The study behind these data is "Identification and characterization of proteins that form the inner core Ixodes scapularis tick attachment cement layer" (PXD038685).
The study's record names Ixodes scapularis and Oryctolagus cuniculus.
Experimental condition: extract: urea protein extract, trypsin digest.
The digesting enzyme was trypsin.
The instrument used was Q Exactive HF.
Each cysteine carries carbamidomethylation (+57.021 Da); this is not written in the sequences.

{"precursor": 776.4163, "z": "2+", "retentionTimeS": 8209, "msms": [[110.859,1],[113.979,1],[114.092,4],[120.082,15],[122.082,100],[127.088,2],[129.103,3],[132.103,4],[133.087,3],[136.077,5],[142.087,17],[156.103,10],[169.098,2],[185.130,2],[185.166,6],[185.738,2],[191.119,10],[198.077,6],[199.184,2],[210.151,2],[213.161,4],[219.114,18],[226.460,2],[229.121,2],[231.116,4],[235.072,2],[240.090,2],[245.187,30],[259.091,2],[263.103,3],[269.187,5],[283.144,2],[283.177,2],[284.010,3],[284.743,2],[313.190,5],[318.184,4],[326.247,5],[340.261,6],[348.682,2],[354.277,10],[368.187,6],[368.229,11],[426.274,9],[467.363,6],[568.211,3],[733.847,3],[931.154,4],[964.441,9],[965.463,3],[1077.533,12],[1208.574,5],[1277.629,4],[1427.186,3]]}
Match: AFVEEYGPALMVLL
How sure: confident
Modifications: none; Formula: C74H114N14O20S; Calculated monoisotopic mass: 1550.8055 Da; Matched intensity: 31%; Precursor neutral mass: 1550.818 Da; Order not fixed by the main ion series: A1-F2, E4-A9
Fragment matches: 114.09 -> y1-H2O | 120.08 -> imm F | 132.10 -> y1 | 136.08 -> imm Y | 191.12 -> a2 | 219.11 -> b2 | 245.19 -> y2 | 318.18 -> b3 | 326.25 -> y3-H2O | 964.44 -> b9 | 1077.53 -> b10 | 1208.57 -> b11